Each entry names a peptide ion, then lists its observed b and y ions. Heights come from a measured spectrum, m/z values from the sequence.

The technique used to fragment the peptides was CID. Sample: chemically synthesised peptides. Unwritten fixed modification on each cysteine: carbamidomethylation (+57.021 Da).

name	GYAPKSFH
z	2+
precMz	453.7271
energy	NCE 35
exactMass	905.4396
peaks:
156.077 ... 0.11 (y1)
221.092 ... 0.49 (b2)
259.640 ... 0.02 (y4++)
292.129 ... 0.19 (b3)
303.145 ... 0.02 (y2)
308.166 ... 0.33 (y5++)
343.685 ... 0.78 (y6++)
390.177 ... 0.06 (y3)
425.216 ... 0.05 (y7++)
518.272 ... 0.05 (y4)
615.325 ... 1.00 (y5)
686.362 ... 0.29 (y6)
751.377 ... 0.14 (b7)

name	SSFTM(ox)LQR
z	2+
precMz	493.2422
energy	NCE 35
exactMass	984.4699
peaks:
175.071 ... 0.40 (b2)
303.178 ... 0.35 (y2)
322.140 ... 0.06 (b3)
332.676 ... 0.04 (y5++)
416.262 ... 0.33 (y3)
423.187 ... 0.12 (b4)
449.726 ... 0.08 (y7++)
563.297 ... 0.40 (y4)
570.223 ... 0.10 (b5)
664.345 ... 1.00 (y5)
683.307 ... 0.17 (b6)
811.365 ... 0.81 (b7)

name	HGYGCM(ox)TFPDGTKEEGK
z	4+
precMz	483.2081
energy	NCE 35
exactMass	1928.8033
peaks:
195.088 ... 0.02 (b2)
204.134 ... 0.09 (y2)
288.105 ... 0.06 (b5++)
320.826 ... 0.01 (y9+++)
333.177 ... 0.02 (y3)
358.151 ... 0.02 (b3)
361.623 ... 0.08 (b6++)
369.849 ... 0.02 (y10+++)
374.695 ... 0.45 (y7++)
403.531 ... 0.08 (y11+++)
412.147 ... 0.11 (b7++)
415.172 ... 0.07 (b4)
432.209 ... 0.20 (y8++)
452.543 ... 0.13 (y12+++)
462.219 ... 1.00 (y4)
505.887 ... 0.02 (y13+++)
524.894 ... 0.02 (y14+++)
534.207 ... 0.02 (b9++)
554.269 ... 0.17 (y10++)
575.203 ... 0.15 (b5)
576.233 ... 0.10 (b15+++)
590.314 ... 0.02 (y5)
591.721 ... 0.01 (b10++)
595.240 ... 0.06 (b16+++)
598.255 ... 0.01 (y16+++)
604.793 ... 0.44 (y11++)
620.232 ... 0.01 (b11++)
670.755 ... 0.07 (b12++)
678.311 ... 0.13 (y12++)
691.362 ... 0.01 (y6)
722.238 ... 0.02 (b6)
748.384 ... 0.04 (y7)
758.326 ... 0.02 (y13++)
823.286 ... 0.02 (b7)

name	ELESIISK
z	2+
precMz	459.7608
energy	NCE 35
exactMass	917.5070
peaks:
147.113 ... 0.06 (y1)
234.145 ... 0.59 (y2)
243.134 ... 0.03 (b2)
338.697 ... 0.09 (y6++)
347.229 ... 1.00 (y3)
547.345 ... 0.53 (y5)
676.388 ... 0.18 (y6)
685.377 ... 0.04 (b6)

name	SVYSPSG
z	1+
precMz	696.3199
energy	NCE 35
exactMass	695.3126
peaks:
260.124 ... 1.00 (y3)
347.156 ... 0.35 (y4)
350.171 ... 0.05 (b3)
437.203 ... 0.47 (b4)
510.219 ... 0.50 (y5)
534.256 ... 0.08 (b5)
609.288 ... 0.01 (y6)
621.288 ... 0.21 (b6)

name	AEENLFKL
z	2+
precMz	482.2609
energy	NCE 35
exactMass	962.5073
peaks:
201.087 ... 0.43 (b2)
260.197 ... 0.61 (y2)
260.678 ... 0.06 (y4++)
330.130 ... 0.09 (b3)
382.221 ... 0.06 (y6++)
407.265 ... 0.56 (y3)
416.714 ... 0.39 (b7++)
444.173 ... 0.11 (b4)
446.742 ... 0.08 (y7++)
520.349 ... 0.13 (y4)
557.257 ... 0.42 (b5)
634.392 ... 0.28 (y5)
704.325 ... 0.99 (b6)
763.435 ... 1.00 (y6)
832.420 ... 0.82 (b7)
892.477 ... 0.03 (y7)

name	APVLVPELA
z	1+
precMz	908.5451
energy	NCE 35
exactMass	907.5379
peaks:
381.250 ... 0.16 (b4)
429.234 ... 0.49 (y4)
480.318 ... 1.00 (b5)
528.303 ... 0.09 (y5)
577.371 ... 0.02 (b6)
641.387 ... 0.08 (y6)
706.413 ... 0.10 (b7)
740.455 ... 0.01 (y7)
819.497 ... 0.78 (b8)
837.508 ... 0.03 (y8)

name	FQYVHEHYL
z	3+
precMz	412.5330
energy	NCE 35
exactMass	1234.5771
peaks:
132.102 ... 0.03 (y1)
276.134 ... 0.16 (b2)
295.165 ... 0.11 (y2)
338.166 ... 0.05 (b5++)
349.666 ... 0.06 (y5++)
399.201 ... 0.05 (y6++)
439.198 ... 0.02 (b3)
471.217 ... 0.30 (b7++)
480.732 ... 1.00 (y7++)
544.762 ... 0.38 (y8++)
552.749 ... 0.14 (b8++)
561.267 ... 0.38 (y4)
698.326 ... 0.04 (y5)
941.426 ... 0.01 (b7)

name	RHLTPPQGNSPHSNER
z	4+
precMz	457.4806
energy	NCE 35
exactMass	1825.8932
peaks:
254.653 ... 0.03 (b4++)
294.167 ... 0.03 (b2)
303.180 ... 0.03 (b5++)
407.251 ... 0.02 (b3)
408.190 ... 0.02 (y11+++)
440.541 ... 1.00 (y12+++)
474.224 ... 0.01 (y13+++)
499.226 ... 0.04 (y9++)
508.299 ... 0.22 (b4)
563.255 ... 0.02 (y10++)
611.782 ... 0.17 (y11++)
660.308 ... 0.11 (y12++)
661.839 ... 0.02 (b12++)

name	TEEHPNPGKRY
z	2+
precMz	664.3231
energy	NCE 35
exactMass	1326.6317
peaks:
338.182 ... 0.03 (y2)
416.227 ... 0.08 (y7++)
484.757 ... 0.26 (y8++)
497.199 ... 0.29 (b4)
523.299 ... 0.03 (y4)
549.278 ... 0.26 (y9++)
573.786 ... 0.07 (b10++)
594.252 ... 0.02 (b5)
613.799 ... 0.03 (y10++)
620.352 ... 0.26 (y5)
708.295 ... 0.09 (b6)
734.394 ... 0.10 (y6)
831.447 ... 1.00 (y7)
968.506 ... 0.04 (y8)
990.464 ... 0.03 (b9)

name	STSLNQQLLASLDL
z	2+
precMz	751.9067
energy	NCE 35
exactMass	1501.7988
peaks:
389.203 ... 0.04 (b4)
503.246 ... 0.07 (b5)
518.282 ... 0.54 (y5)
631.366 ... 0.47 (y6)
744.450 ... 0.03 (y7)
759.363 ... 0.04 (b7)
872.509 ... 0.47 (y8)
985.531 ... 1.00 (b9)
1000.567 ... 0.11 (y9)
1114.610 ... 0.12 (y10)
1227.694 ... 0.03 (y11)

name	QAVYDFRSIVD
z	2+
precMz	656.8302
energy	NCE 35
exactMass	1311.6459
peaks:
233.113 ... 0.31 (y2)
299.171 ... 0.38 (b3)
507.748 ... 0.19 (y8++)
540.777 ... 0.75 (b9++)
557.282 ... 0.06 (y9++)
577.262 ... 0.25 (b5)
589.330 ... 0.25 (y5)
590.311 ... 1.00 (b10++)
736.399 ... 0.75 (y6)
851.426 ... 0.56 (y7)
880.431 ... 0.06 (b7)
1014.489 ... 0.94 (y8)
1080.547 ... 0.50 (b9)
1113.557 ... 0.44 (y9)

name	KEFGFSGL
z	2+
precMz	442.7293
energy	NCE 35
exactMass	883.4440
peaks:
132.102 ... 0.11 (y1)
189.123 ... 0.26 (y2)
231.621 ... 0.04 (b4++)
258.145 ... 0.12 (b2)
276.155 ... 0.61 (y3)
348.671 ... 0.03 (b6++)
377.182 ... 0.06 (b7++)
405.213 ... 0.34 (b3)
423.224 ... 0.08 (y4)
462.235 ... 0.13 (b4)
480.245 ... 0.24 (y5)
609.303 ... 1.00 (b5)
627.314 ... 0.33 (y6)
696.335 ... 0.47 (b6)
753.357 ... 0.50 (b7)

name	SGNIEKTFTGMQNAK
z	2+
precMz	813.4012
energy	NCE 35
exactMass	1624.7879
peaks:
259.104 ... 0.08 (b3)
332.193 ... 0.08 (y3)
372.188 ... 0.14 (b4)
375.184 ... 0.04 (y7++)
439.224 ... 0.04 (b8++)
460.251 ... 0.10 (y4)
489.748 ... 0.04 (b9++)
499.242 ... 0.02 (y9++)
501.230 ... 0.16 (b5)
563.290 ... 0.10 (y10++)
583.779 ... 0.02 (b11++)
591.292 ... 0.10 (y5)
627.811 ... 0.10 (y11++)
629.325 ... 0.08 (b6)
647.808 ... 0.08 (b12++)
648.313 ... 0.36 (y6)
684.353 ... 0.24 (y12++)
704.830 ... 0.02 (b13++)
730.373 ... 0.30 (b7)
740.348 ... 0.24 (b14++)
741.375 ... 0.12 (y13++)
749.361 ... 0.62 (y7)
769.885 ... 0.22 (y14++)
877.441 ... 0.16 (b8)
896.429 ... 0.60 (y8)
978.489 ... 0.12 (b9)
997.477 ... 1.00 (y9)
1035.510 ... 0.04 (b10)
1125.572 ... 0.56 (y10)
1166.551 ... 0.10 (b11)
1254.615 ... 0.36 (y11)
1294.610 ... 0.08 (b12)
1367.699 ... 0.06 (y12)
1408.653 ... 0.06 (b13)
1479.690 ... 0.08 (b14)